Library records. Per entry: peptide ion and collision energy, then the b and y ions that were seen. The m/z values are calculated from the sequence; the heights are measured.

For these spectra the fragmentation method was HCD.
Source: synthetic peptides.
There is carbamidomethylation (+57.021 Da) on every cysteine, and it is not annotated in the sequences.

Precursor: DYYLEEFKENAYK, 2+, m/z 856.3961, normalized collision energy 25
147.113  32 (y1), 279.098  58 (b2), 310.176  34 (y2)
381.213  8 (y3), 442.161  93 (b3), 495.256  15 (y4)
555.245  27 (b4), 579.277  8 (y9++), 624.299  26 (y5)
635.819  47 (y10++), 666.293  6 (b10++), 684.288  19 (b5)
701.812  10 (b11++), 717.351  100 (y11++), 752.394  24 (y6)
798.883  43 (y12++), 813.330  17 (b6), 899.462  37 (y7)
960.399  12 (b7), 1028.505  46 (y8), 1157.547  70 (y9)
1217.536  6 (b9), 1270.631  32 (y10), 1331.579  5 (b10)
1402.616  12 (b11), 1433.695  6 (y11)

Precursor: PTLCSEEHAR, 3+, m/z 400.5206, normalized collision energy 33
175.119  53 (y1), 192.111  15 (y3++), 199.108  24 (b2)
246.156  40 (y2), 256.632  2 (y4++), 321.154  4 (y5++)
364.670  9 (y6++), 383.215  52 (y3), 444.685  50 (y7++)
472.222  5 (b4), 501.227  15 (y8++), 512.258  46 (y4)
551.751  6 (y9++), 559.254  3 (b5), 641.300  27 (y5)
688.297  7 (b6), 728.332  98 (y6), 888.363  100 (y7)
1001.447  3 (y8)

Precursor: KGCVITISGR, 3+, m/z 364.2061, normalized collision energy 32
160.090  1 (y3++), 175.119  34 (y1), 186.124  5 (b2)
232.140  16 (y2), 319.172  100 (y3), 330.181  4 (b6++)
346.154  17 (b3), 432.257  47 (y4), 445.223  64 (b4)
533.304  84 (y5), 558.307  12 (b5), 659.354  7 (b6)